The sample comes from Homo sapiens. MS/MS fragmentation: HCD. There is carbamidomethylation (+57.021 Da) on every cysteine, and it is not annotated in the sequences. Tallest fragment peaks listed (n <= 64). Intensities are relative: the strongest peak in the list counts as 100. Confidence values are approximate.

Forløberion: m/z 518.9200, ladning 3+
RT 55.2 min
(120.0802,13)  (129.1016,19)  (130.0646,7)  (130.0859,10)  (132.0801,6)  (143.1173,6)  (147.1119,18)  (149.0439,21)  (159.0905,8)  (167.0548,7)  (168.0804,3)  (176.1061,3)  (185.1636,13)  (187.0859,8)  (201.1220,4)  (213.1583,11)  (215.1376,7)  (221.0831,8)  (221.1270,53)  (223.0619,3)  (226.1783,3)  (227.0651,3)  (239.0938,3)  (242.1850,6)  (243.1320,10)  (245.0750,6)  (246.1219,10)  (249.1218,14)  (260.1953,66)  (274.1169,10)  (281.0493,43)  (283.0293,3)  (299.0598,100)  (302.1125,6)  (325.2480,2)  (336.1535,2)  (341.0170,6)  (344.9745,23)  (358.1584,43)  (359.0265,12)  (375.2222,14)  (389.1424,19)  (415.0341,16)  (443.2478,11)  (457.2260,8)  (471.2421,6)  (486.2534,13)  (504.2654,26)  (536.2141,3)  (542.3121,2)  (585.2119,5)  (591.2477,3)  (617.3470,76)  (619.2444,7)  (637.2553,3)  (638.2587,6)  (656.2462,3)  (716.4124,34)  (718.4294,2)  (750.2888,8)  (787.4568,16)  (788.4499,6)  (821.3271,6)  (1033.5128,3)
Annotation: 147.1119 y1, 260.1953 y2, 375.2222 y3, 504.2654 y4, 617.3470 y5, 716.4124 y6, 787.4568 y7, 1033.5128 y9, 249.1218 b2, 336.1535 b3, 637.2553 b5, 129.1016 y1-H2O, 130.0859 y1-NH3, 242.1850 y2-H2O, 486.2534 y4-H2O, 619.2444 b5-H2O, 750.2888 b6-H2O, 821.3271 b7-H2O, 221.1270 a2, 185.1636 int. VL-CO, 213.1583 int. VL, 215.1376 int. LE-CO, 227.0651 int. ED-H2O, 243.1320 int. LE, 245.0750 int. ED, 246.1219 int. SW-CO, 274.1169 int. SW, 302.1125 int. WD, 358.1584 int. LED, 389.1424 int. SWD, 457.2260 int. VLED, 471.2421 int. LEDI, 536.2141 int. FSWD, 120.0802 immonium F, 159.0905 immonium W
Peptide call: TFSWDMAVLEDIK (confident, 99%)
Monoisotopic mass: 1553.7436 Da | Precursor mass error: -3.5 ppm | Matched intensity: 64% | Protein: UBX domain-containing protein 6 (UBXN6, Q9BZV1) | Organism: Homo sapiens | Residues whose order the peaks leave open: T1-F2